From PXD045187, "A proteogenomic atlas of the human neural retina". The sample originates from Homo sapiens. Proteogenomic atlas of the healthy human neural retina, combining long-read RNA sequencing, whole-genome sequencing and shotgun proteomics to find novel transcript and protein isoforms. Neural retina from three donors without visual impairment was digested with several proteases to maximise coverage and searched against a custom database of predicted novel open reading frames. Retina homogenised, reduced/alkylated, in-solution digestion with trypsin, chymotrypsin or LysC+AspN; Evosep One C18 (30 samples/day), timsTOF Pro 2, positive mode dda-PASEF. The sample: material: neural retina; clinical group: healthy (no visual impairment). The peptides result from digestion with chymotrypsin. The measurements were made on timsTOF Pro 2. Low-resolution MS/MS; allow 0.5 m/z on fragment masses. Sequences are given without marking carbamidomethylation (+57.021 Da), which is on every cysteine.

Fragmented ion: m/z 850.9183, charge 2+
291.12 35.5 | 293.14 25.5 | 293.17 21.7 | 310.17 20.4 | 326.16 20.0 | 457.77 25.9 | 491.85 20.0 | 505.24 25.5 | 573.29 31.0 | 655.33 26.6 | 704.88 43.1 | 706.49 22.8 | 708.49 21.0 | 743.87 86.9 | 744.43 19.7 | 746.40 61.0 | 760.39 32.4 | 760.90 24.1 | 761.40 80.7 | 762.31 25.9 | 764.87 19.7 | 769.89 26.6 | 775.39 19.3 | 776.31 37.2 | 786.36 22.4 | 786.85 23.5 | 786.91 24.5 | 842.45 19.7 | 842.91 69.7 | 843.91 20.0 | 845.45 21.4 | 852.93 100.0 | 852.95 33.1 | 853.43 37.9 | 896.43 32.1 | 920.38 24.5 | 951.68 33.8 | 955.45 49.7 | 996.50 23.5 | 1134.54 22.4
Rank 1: SKCEIKVAMSKEQY
Est. probability: 90%
Competing matches: none found
Molecular formula: C72H121N19O24S2
Error: -3.1 ppm
Intensity explained: 19%
Bond coverage: 6 of 13
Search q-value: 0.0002
Protein's organism: Homo sapiens
Neutral mass: 1699.822 Da
Fragment ions:
291.12 35.5 unassigned | 293.14 25.5 y(2)-NH3 | 293.17 21.7 unassigned | 310.17 20.4 y(2) | 326.16 20.0 unassigned | 457.77 25.9 unassigned | 491.85 20.0 unassigned | 505.24 25.5 b(4) | 573.29 31.0 unassigned | 655.33 26.6 unassigned | 704.88 43.1 unassigned | 706.49 22.8 unassigned | 708.49 21.0 unassigned | 743.87 86.9 unassigned | 744.43 19.7 unassigned | 746.40 61.0 b(6) | 760.39 32.4 b(13)^2 | 760.90 24.1 unassigned | 761.40 80.7 unassigned | 762.31 25.9 unassigned | 764.87 19.7 unassigned | 769.89 26.6 unassigned | 775.39 19.3 unassigned | 776.31 37.2 unassigned | 786.36 22.4 unassigned | 786.85 23.5 unassigned | 786.91 24.5 unassigned | 842.45 19.7 unassigned | 842.91 69.7 unassigned | 843.91 20.0 unassigned | 845.45 21.4 b(7) | 852.93 100.0 unassigned | 852.95 33.1 unassigned | 853.43 37.9 unassigned | 896.43 32.1 unassigned | 920.38 24.5 unassigned | 951.68 33.8 unassigned | 955.45 49.7 y(8) | 996.50 23.5 unassigned | 1134.54 22.4 b(10)